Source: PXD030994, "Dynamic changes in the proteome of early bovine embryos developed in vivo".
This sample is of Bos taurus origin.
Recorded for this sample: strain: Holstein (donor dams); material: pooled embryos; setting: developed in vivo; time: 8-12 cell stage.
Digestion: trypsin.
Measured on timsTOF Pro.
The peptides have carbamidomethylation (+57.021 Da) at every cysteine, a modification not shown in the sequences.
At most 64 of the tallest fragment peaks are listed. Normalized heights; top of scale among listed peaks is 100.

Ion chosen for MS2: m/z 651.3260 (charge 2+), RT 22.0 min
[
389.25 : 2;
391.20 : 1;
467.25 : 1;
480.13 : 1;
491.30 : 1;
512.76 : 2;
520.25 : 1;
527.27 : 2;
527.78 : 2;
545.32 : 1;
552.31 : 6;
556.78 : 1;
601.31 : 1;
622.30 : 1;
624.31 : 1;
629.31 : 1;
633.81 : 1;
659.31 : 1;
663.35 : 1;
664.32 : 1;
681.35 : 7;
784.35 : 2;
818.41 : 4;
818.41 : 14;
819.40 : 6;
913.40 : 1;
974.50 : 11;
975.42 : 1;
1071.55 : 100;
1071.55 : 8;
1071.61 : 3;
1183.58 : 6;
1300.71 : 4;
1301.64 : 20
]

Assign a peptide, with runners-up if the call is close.
TEPGVHEYTIR
How sure: 0.99

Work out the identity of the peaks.
- prec, 1301.64
- y6, 818.41
- y8, 974.50
- y9, 1071.55
- y5, 681.35
- y10-NH3, 1183.58
- y4, 552.31
- y3, 389.25
- y9-H2O(2+), 527.27
- int PGVHE, 520.25
- y5-H2O, 663.35
- y5-NH3, 664.32
- b8, 913.40

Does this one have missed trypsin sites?
Zero.

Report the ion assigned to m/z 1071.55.
The ion at m/z 1071.55 is y9, corresponding to the last 9 residues (PGVHEYTIR), charge 1+.